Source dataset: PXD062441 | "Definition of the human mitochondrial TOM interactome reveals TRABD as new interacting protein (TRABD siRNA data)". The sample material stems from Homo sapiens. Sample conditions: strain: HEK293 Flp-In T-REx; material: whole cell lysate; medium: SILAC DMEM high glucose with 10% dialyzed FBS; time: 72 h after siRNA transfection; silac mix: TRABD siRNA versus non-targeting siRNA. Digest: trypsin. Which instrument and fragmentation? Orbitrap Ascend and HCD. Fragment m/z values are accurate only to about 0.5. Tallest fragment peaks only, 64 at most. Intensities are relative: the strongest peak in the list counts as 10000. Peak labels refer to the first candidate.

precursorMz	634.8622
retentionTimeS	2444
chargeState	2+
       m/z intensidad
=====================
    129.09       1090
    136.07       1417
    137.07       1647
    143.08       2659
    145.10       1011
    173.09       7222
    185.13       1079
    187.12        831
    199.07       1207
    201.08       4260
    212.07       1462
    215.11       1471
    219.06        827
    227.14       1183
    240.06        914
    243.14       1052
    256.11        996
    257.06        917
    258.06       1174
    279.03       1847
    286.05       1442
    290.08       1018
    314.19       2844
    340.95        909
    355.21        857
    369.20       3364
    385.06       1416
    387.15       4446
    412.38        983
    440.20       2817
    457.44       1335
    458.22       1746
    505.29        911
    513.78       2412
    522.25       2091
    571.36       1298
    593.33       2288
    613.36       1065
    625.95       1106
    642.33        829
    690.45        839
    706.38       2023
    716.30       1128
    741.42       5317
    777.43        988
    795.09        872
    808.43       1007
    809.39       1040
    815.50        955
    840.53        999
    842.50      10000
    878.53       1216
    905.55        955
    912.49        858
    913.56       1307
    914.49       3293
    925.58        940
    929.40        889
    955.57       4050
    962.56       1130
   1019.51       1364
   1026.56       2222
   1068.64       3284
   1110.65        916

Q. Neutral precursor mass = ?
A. Computed: 1267.710 Da. Method: (m/z − 1.00728) × 2.

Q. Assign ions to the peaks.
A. a2 173.09; y1 185.13; b2 201.08; b3 314.19; y3 355.21; y4 412.38; y6 613.36; p-H2O++ 625.95; y8 741.42; b9-NH3 840.53; y9 842.50; b10 914.49; y10 955.57; y11 1068.64

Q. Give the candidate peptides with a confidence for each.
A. TVLITGANSGLGR[Label:13C(6)15N(4)]
Match probability: 0.99
Close rivals: none close

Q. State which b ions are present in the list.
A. b2, b3 and b10.

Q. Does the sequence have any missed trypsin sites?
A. Zero.

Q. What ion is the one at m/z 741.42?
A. The ion observed at m/z 741.42 is y8. It represents the last 8 residues (GANSGLGR), charge 1+.